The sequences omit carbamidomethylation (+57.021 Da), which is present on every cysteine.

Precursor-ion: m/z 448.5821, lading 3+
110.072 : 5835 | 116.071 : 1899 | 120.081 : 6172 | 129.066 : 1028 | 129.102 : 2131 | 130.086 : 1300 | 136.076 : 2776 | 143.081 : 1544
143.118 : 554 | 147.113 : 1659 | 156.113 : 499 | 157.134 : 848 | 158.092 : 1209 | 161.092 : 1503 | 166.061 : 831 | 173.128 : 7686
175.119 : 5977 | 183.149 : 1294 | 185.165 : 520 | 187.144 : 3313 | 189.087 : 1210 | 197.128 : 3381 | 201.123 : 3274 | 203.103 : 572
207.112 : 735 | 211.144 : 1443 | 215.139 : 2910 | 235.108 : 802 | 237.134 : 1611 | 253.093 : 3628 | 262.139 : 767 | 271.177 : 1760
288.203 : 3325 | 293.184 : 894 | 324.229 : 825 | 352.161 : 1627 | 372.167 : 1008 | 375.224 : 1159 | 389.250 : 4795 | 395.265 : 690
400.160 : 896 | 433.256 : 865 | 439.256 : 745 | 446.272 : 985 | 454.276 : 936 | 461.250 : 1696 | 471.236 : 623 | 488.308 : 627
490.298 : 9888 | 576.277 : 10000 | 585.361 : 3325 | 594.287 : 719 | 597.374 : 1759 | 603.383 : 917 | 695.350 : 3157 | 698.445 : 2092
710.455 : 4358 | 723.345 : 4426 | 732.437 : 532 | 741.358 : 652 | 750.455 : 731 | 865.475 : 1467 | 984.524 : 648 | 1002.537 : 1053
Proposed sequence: EIVHDFLTTLR
Probability correct: 99%
PTMs: none | Elemental formula: C61H98N16O18 | Theoretical neutral mass: 1342.7245 Da | Share of listed intensity explained: 53% | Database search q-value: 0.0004 | Precursor neutral mass: 1342.724 Da | Specificity: one end was not made by the enzyme
Peak annotations: 110.072 is imm H; 120.081 is imm F; 158.092 is y1-NH3; 175.119 is y1; 203.103 is int TT; 215.139 is a2; 237.134 is int VH; 253.093 is int HD; 271.177 is y2-NH3; 288.203 is y2; 352.161 is int VHD; 389.250 is y3; 400.160 is int HDF; 461.250 is b4-H2O; 490.298 is y4; 576.277 is b5-H2O; 594.287 is b5; 603.383 is y5; 723.345 is b6-H2O; 732.437 is y6-H2O; 741.358 is b6; 750.455 is y6; 865.475 is y7; 984.524 is y8-H2O; 1002.537 is y8

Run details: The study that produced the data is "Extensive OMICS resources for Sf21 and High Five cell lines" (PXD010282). Species in the dataset: Spodoptera frugiperda and Trichoplusia ni. Conditions of this sample: strain: Sf21; material: cells; extract: tryptic peptides, high pH reversed-phase prefractionated; method: MaxQuant Andromeda peak list, HCD FTMS. The proteins had been digested by trypsin. Fragment peaks have been charge-reduced to 1+ wherever their charge could be determined.